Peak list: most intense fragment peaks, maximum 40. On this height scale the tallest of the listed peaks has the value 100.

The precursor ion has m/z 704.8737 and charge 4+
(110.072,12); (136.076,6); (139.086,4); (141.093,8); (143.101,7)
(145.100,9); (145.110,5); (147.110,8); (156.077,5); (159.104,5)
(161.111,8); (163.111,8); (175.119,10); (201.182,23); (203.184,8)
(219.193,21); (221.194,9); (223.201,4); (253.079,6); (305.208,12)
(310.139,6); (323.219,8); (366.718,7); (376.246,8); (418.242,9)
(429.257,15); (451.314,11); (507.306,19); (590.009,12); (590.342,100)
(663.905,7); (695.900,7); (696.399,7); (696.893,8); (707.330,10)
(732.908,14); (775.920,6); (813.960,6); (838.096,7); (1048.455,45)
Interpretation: [iTRAQ8plex]-AAERPPTK[iTRAQ8plex]PPDPEDLC[Carbamidomethyl]VC[Carbamidomethyl]R, probability 90%
Chemical formula: C106[13C]14H198N34[15N]2O37S2
Calculated mass: 2815.4570 Da
Precursor error: +3.1 ppm
Matched intensity: 38%
Protein: ubiquitinyl hydrolase 1 (C7M84_018396, A0A423SHS6)
Position in protein: 1242-1260
Organism: Penaeus vannamei
Precursor neutral mass: 2815.466 Da
Fragment ions:
y1: 175.119
y5: 707.330
y8: 1048.455
b1: 376.246
b4++: 366.718
b11+++: 590.342
int PPD: 310.139

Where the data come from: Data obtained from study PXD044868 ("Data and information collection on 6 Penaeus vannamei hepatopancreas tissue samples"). The sample material stems from Penaeus vannamei. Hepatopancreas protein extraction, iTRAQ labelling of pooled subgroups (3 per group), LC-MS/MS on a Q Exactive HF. The sample: material: hepatopancreas; treatment: white spot syndrome virus infection; time: 12 h post infection. The proteins underwent trypsin digestion. Acquisition instrument: Q Exactive HF.